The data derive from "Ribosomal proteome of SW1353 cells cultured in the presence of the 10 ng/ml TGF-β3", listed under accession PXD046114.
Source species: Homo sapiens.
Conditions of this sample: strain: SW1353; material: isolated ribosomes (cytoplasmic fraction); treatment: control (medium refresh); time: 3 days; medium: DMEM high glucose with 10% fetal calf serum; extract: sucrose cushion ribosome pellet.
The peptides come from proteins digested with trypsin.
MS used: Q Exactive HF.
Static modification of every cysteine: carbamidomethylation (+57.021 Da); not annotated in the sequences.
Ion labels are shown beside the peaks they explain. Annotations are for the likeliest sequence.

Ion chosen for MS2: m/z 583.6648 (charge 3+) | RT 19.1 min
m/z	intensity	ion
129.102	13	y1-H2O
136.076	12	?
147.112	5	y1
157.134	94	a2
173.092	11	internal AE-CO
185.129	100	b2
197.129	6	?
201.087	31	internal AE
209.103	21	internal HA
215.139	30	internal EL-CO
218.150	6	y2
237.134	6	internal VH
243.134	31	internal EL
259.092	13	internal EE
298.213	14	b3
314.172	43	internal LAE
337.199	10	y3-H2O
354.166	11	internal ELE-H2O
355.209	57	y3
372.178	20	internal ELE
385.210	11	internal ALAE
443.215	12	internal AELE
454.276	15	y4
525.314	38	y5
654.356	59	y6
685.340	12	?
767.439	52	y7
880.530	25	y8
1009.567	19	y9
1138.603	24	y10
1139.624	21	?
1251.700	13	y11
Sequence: LALAELEELLEAVHAK [0.99]
Elemental formula: C79H133N19O25 | Share of listed intensity explained: 94% | Precursor neutral mass: 1747.973 Da | Order taken from the database: L1-A2, A4-E5